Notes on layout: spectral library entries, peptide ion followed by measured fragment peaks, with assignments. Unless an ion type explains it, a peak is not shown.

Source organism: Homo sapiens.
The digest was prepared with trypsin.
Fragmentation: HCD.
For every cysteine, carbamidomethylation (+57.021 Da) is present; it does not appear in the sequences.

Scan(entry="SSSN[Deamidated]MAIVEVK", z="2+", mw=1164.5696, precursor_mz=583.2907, peakList={102.055: (0.33, "imm(E)"), 129.102: (0.30, "y1-H2O"), 130.086: (0.26, "y1-NH3"), 147.076: (0.67, "a2"), 147.113: (0.46, "y1"), 157.061: (0.26, "b2-H2O"), 175.071: (0.44, "b2"), 201.123: (0.14, "VE-CO internal"), 229.118: (0.15, "VE internal"), 244.093: (0.42, "b3-H2O"), 246.181: (0.44, "y2"), 357.213: (0.19, "y3-H2O"), 375.224: (0.24, "y3"), 413.240: (0.17, "AIVE internal"), 474.292: (0.49, "y4"), 587.376: (0.41, "y5"), 658.413: (1.00, "y6"), 789.452: (0.27, "y7"), 904.481: (0.51, "y8"), 991.512: (0.52, "y9"), 1060.528: (0.15, "y10-H2O")})
Chance of being right: 0.99

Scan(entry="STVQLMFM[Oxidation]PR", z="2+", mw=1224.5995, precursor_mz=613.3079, peakList={101.071: (0.23, "imm(Q)"), 104.053: (0.19, "imm(M)"), 120.081: (0.27, "imm(F)"), 161.092: (0.42, "a2"), 171.076: (0.33, "b2-H2O"), 175.120: (0.30, "y1"), 189.087: (0.54, "b2"), 228.134: (0.40, "VQ internal"), 242.150: (0.30, "QL internal"), 270.145: (0.68, "b3-H2O"), 272.172: (0.51, "y2"), 633.317: (0.34, "y5-CH4SO"), 697.316: (0.81, "y5"), 746.400: (0.48, "y6-CH4SO"), 810.401: (1.00, "y6"), 874.462: (0.53, "y7-CH4SO"), 921.428: (0.34, "y7-NH3"), 938.463: (0.83, "y7")})
Chance of being right: 0.90
Alternatives: STVQLM[Oxidation]FMPR, 0.05

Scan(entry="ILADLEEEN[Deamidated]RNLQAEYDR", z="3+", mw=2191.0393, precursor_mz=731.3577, peakList={175.120: (0.05, "y1"), 199.182: (0.57, "a2"), 227.177: (0.43, "b2"), 298.214: (0.07, "b3"), 300.156: (0.03, "LAD internal"), 413.242: (0.09, "b4"), 453.212: (0.03, "y3"), 526.328: (0.03, "b5"), 582.795: (0.03, "y9²⁺"), 640.304: (0.03, "y10²⁺"), 649.819: (0.03, "b11²⁺"), 653.290: (0.08, "y5"), 704.830: (0.05, "y11²⁺"), 725.687: (0.04, "prec-NH3³⁺"), 769.351: (0.10, "y12²⁺"), 781.349: (0.05, "y6"), 833.873: (0.18, "y13²⁺"), 890.417: (0.12, "y14²⁺"), 947.930: (0.23, "y15²⁺"), 974.446: (0.03, "y16-H2O²⁺"), 974.939: (0.05, "y16-NH3²⁺"), 983.449: (1.00, "y16²⁺"), 1039.994: (0.17, "y17²⁺")})
Chance of being right: 0.90
Alternatives: ILADLEEENRN[Deamidated]LQAEYDR, 0.10